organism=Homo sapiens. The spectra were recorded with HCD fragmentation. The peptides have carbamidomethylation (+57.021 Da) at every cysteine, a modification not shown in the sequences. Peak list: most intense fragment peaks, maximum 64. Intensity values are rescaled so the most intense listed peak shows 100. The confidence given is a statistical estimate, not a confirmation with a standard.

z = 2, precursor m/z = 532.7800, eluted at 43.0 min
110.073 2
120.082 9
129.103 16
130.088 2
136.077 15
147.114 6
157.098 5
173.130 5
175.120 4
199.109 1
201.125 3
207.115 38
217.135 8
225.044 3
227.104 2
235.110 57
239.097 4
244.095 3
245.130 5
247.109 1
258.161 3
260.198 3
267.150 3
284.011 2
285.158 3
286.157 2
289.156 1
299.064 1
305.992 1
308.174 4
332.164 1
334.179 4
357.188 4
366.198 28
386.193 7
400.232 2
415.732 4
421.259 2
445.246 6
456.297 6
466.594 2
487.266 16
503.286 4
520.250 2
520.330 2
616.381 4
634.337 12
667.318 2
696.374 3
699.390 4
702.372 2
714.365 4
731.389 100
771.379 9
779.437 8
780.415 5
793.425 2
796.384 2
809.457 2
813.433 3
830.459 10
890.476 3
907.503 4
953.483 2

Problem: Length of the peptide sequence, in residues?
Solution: Length: 10 residues.

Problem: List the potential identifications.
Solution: AYVPFSAGPR - good

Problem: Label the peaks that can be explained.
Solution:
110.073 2 ?
120.082 9 F immonium
129.103 16 ?
130.088 2 ?
136.077 15 Y immonium
147.114 6 ?
157.098 5 ?
173.130 5 ?
175.120 4 y(1)
199.109 1 ?
201.125 3 ?
207.115 38 a(2)
217.135 8 internal PF-CO
225.044 3 ?
227.104 2 ?
235.110 57 b(2)
239.097 4 ?
244.095 3 ?
245.130 5 internal PF
247.109 1 ?
258.161 3 ?
260.198 3 ?
267.150 3 ?
284.011 2 ?
285.158 3 ?
286.157 2 ?
289.156 1 ?
299.064 1 ?
305.992 1 ?
308.174 4 ?
332.164 1 internal PFS
334.179 4 b(3)
357.188 4 ?
366.198 28 y(7)++
386.193 7 ?
400.232 2 y(4)
415.732 4 y(8)++
421.259 2 ?
445.246 6 ?
456.297 6 ?
466.594 2 ?
487.266 16 y(5)
503.286 4 ?
520.250 2 ?
520.330 2 ?
616.381 4 ?
634.337 12 y(6)
667.318 2 ?
696.374 3 ?
699.390 4 ?
702.372 2 ?
714.365 4 y(7)-NH3
731.389 100 y(7)
771.379 9 ?
779.437 8 ?
780.415 5 ?
793.425 2 ?
796.384 2 ?
809.457 2 ?
813.433 3 y(8)-NH3
830.459 10 y(8)
890.476 3 ?
907.503 4 ?
953.483 2 ?

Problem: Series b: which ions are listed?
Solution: b2 and b3.